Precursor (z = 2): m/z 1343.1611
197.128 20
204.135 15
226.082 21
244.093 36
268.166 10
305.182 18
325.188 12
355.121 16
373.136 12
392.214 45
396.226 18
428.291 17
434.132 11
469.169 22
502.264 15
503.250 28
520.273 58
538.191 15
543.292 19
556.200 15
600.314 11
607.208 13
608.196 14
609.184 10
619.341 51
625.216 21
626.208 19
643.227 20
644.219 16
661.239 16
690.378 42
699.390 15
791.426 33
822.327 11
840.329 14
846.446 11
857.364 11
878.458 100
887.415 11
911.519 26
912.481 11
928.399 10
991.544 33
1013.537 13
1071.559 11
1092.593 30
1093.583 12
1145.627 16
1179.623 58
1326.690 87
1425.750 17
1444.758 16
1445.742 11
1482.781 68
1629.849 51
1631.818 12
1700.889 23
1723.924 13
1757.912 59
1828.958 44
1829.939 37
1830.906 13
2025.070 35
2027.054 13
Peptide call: ENENSSPVAGAFGVFSTISTAVQSTGK (confidence 0.99)
Precursor error: +5.5 ppm
Bond coverage: 21 of 26
Protein match: Protein FAM114A2 (FAM114A2, Q9NRY5)
Precursor neutral mass: 2684.308 Da
Order not fixed by the main ion series: E1-N2, N4-S6, P7-V8, G26-K27
Assigned peaks: {"int. PV": 197.128, "y2": 204.135, "b2-H2O": 226.082, "b2": 244.093, "int. PVA": 268.166, "y3": 305.182, "int. PVAG": 325.188, "b3-H2O": 355.121, "b3": 373.136, "y4": 392.214, "int. PVAGA": 396.226, "b4-H2O": 469.169, "y5-H2O": 502.264, "y5-NH3": 503.250, "y5": 520.273, "int. PVAGAF": 543.292, "b5-H2O": 556.200, "y6": 619.341, "b6-H2O": 643.227, "b6-NH3": 644.219, "b6": 661.239, "y7": 690.378, "y8": 791.426, "b8": 857.364, "y9": 878.458, "b9": 928.399, "y10": 991.544, "y11": 1092.593, "y12": 1179.623, "y13": 1326.690, "y14": 1425.750, "y15": 1482.781, "y16": 1629.849, "y17": 1700.889, "y18": 1757.912, "y19": 1828.958, "y21": 2025.070}

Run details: The origin of the sample is Homo sapiens. Sample details: material: cell line; strain: OVCAR5. Enzyme used for proteolysis: trypsin. The technique used to fragment the peptides was HCD.